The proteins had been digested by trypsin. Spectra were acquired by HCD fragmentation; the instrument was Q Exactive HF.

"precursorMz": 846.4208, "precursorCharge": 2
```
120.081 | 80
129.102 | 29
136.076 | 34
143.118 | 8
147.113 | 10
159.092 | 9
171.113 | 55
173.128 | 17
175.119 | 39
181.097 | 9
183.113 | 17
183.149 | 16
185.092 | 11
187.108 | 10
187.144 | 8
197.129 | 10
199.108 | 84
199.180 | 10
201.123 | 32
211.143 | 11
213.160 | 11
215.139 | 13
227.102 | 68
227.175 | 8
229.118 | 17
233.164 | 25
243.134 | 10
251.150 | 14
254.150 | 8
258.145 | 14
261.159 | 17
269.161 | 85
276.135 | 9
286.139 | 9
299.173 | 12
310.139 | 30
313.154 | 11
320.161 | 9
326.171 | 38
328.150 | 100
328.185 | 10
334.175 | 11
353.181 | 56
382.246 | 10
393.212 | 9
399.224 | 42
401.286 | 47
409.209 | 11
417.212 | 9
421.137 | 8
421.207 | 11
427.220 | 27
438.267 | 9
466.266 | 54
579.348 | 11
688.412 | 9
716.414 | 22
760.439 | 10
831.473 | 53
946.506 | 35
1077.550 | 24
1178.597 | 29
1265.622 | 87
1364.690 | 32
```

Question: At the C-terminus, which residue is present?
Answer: Arginine (R)

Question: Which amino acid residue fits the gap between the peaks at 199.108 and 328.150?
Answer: A difference of 129.042 is observed; it matches glutamate (E), residue mass 129.043.

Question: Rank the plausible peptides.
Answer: TPEVSTMDAMLDLIR - secure, 99%

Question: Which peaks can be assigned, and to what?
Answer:
175.119 y1
401.286 y3
760.439 y6
831.473 y7
946.506 y8
1077.550 y9
1178.597 y10
1265.622 y11
1364.690 y12
199.108 b2
328.150 b3
427.220 b4
181.097 b2-H2O
310.139 b3-H2O
409.209 b4-H2O
171.113 a2
399.224 a4
187.108 internal VS
199.180 internal LI-CO
201.123 internal EV-CO
227.102 internal PE
227.175 internal LI
229.118 internal EV
326.171 internal PEV

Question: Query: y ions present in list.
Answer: y1, y3, y6, y7, y8, y9, y10, y11 and y12.